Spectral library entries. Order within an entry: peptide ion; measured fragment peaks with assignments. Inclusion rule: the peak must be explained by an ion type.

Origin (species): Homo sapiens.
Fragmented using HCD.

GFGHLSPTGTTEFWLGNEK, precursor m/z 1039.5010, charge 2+
147.113 (0.13) [y1]
159.091 (0.28) [Imm-W]
167.093 (0.45) [int GH-CO]
195.088 (0.38) [int GH]
201.123 (0.23) [int LS]
251.151 (0.21) [int HL]
258.145 (0.12) [y2-H2O]
371.182 (0.97) [a4]
390.195 (0.24) [y3]
399.177 (1.00) [b4]
447.220 (0.94) [y4]
484.267 (0.73) [a5]
512.260 (0.88) [b5]
560.305 (0.49) [y5]
571.298 (0.33) [a6]
581.282 (0.28) [b6-H2O]
599.294 (0.75) [b6]
746.380 (0.62) [y6]
893.447 (0.29) [y7]
1281.608 (0.13) [y11]
1332.615 (0.23) [b13]
1462.694 (0.11) [y13-NH3]
1479.710 (0.85) [y13]
1549.705 (0.26) [y14-NH3]
1566.736 (0.60) [y14]
1679.828 (0.20) [y15]
Certainty: 0.99

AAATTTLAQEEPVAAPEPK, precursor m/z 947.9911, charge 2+
143.081 (0.21) [b2]
214.118 (0.08) [b3]
226.119 (0.06) [int AAT-H2O]
244.128 (0.08) [int AAT]
244.165 (0.58) [y2]
297.156 (0.07) [b4-H2O]
315.165 (0.10) [b4]
339.201 (0.17) [int PVAA]
398.203 (0.08) [b5-H2O]
452.250 (0.06) [y4-H2O]
470.260 (0.89) [y4]
499.252 (0.23) [b6-H2O]
517.262 (0.16) [b6]
523.285 (0.08) [y5-H2O]
541.300 (0.52) [y5]
594.322 (0.25) [y6-H2O]
612.337 (0.60) [y6]
630.344 (0.11) [b7]
683.369 (0.10) [b8-H2O]
731.877 (0.06) [y14-NH3^2+]
808.455 (0.77) [y8]
937.496 (0.37) [y9]
1066.542 (0.48) [y10]
1177.567 (0.31) [y11-NH3]
1194.604 (0.65) [y11]
1265.639 (1.00) [y12]
1580.812 (0.10) [y15]
Certainty: 0.99